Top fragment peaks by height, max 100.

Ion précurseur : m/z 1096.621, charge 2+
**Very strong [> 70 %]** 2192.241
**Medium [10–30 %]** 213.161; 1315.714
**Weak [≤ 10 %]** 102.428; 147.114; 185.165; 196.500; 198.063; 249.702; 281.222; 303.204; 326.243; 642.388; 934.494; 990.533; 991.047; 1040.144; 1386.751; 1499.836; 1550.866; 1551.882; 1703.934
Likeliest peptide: LVIYGFLAPVVNELPIEGVK + a sodium ion in place of a proton (+21.982 Da) (site open) [0.40]
Measured neutral mass: 2191.227 Da
Matched peaks: 2192.241 precursor; 1315.714 y12; 213.161 b2; 1386.751 y13; 642.388 y6; 326.243 b3; 147.114 y1; 185.165 a2; 1703.934 y16; 303.204 y3; 990.533 y18^2; 1551.882 b14 M+1; 1499.836 y14; 1550.866 b14

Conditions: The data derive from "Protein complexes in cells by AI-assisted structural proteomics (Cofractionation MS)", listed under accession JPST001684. Source organism: Bacillus subtilis subsp. subtilis str. 168. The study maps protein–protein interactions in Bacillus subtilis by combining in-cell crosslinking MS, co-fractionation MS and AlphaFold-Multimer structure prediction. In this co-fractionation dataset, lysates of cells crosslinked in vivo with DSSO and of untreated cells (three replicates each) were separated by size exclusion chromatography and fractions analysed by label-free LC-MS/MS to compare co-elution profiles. Recorded for this sample: strain: 168. Digestion enzyme: trypsin. Source instrument: Q Exactive.